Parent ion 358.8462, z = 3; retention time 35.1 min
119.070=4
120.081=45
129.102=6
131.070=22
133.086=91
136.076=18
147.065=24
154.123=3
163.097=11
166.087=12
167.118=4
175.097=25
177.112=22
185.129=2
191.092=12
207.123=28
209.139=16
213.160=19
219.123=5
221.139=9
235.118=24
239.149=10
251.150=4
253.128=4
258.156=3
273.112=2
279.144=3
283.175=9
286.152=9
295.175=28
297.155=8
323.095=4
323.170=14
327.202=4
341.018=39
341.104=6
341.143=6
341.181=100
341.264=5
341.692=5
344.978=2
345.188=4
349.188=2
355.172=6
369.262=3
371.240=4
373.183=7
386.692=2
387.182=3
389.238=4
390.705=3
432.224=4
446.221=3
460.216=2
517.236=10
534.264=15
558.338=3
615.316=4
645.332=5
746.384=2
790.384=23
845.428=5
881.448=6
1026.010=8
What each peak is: y(1)+ +F (166.09), y(5)+ (615.32), b(2)+ +RE (286.15), b(3)+ +S (373.18), b(4)+ +S (460.22), b(5)+ +G (517.24), b(6)+ +K (645.33), b(6)++ (323.17), b(3)-H2O+ (355.17), b(7)-H2O+ (790.38), b(8)-H2O++ (446.22), a(2)+ (258.16), a(3)+ (345.19), a(4)+ (432.22), int GKY (349.19), Imm-F (120.08), Imm-Y (136.08)
Putative peptide: RESSGKYTF
Posterior probability: 99%
Precursor mass error: +2.4 ppm; Bond coverage: 6 of 8; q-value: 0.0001; From protein: Transmembrane emp24 domain-containing protein 2 (TMED2, Q15363); Protein positions: 74-82; Taxon: Homo sapiens; Neutral mass: 1073.517 Da

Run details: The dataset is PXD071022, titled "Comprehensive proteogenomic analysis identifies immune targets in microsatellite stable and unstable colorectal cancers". The sample is from Homo sapiens. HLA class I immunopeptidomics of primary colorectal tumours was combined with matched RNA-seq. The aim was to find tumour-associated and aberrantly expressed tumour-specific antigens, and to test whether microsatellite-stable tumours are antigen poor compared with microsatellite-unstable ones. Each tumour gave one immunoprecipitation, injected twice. Conditions of this sample: material: primary tumor tissue (sigmoid colon); clinical group: colon adenocarcinoma; extract: HLA class I peptides (W6/32 immunoprecipitation). Data were acquired on peptides that had not been treated with a protease. The mass spectrometer was Orbitrap Ascend.